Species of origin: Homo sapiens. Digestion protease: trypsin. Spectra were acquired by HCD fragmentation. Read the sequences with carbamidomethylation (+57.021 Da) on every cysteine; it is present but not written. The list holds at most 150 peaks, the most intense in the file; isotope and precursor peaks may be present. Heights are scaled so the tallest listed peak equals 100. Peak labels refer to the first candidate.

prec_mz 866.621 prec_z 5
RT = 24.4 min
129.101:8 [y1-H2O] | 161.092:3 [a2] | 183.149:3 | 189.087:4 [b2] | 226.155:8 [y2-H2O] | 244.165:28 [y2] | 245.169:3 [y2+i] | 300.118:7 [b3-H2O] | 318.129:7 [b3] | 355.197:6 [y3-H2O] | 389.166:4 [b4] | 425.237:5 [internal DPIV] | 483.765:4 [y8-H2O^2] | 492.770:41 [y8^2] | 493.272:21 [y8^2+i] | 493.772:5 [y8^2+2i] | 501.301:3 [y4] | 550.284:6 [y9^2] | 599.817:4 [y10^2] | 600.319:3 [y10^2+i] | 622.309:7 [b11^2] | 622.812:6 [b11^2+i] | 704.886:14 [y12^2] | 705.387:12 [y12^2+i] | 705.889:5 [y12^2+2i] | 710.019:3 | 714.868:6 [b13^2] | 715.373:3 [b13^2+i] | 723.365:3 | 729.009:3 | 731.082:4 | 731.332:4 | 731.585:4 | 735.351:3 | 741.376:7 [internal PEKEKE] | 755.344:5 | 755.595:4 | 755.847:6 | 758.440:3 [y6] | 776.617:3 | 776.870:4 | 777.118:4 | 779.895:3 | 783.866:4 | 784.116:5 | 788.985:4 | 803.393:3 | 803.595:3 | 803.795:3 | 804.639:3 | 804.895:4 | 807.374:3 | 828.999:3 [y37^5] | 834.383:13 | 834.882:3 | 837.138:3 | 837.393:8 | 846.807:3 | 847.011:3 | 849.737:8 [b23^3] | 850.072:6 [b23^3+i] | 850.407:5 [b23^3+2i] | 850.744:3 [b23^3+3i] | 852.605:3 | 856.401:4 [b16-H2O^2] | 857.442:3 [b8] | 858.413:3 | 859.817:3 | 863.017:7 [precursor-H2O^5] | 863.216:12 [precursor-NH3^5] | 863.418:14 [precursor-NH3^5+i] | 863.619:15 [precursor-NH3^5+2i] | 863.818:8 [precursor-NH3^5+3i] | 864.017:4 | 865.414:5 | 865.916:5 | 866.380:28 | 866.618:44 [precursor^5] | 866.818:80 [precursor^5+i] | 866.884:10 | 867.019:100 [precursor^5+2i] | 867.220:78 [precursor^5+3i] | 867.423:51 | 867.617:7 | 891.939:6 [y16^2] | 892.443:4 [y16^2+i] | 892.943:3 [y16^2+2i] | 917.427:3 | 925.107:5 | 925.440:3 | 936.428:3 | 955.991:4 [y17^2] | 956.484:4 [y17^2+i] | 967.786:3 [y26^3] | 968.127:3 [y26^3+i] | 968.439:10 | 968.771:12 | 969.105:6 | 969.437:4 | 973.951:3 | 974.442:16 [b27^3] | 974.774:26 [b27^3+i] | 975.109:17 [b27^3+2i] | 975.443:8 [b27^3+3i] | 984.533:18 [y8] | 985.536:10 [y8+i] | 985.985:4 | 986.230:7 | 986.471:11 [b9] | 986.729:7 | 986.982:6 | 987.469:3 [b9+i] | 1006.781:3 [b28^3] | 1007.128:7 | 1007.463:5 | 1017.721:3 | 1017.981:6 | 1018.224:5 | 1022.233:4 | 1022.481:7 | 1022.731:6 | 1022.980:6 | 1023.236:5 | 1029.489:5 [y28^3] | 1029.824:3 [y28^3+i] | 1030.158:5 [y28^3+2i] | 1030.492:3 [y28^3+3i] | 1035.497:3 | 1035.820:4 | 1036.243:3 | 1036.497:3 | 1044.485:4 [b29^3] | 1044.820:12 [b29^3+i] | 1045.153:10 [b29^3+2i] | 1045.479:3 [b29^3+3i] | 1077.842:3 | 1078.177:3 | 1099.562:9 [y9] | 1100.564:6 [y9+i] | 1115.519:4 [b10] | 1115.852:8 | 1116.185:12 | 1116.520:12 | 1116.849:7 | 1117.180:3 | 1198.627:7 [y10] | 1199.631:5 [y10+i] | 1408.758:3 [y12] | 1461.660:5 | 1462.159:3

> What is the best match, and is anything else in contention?
* TSEAPKKDEEKGKEGDSEKESEKSDGDPIVDPEKEKEPK, probability 99%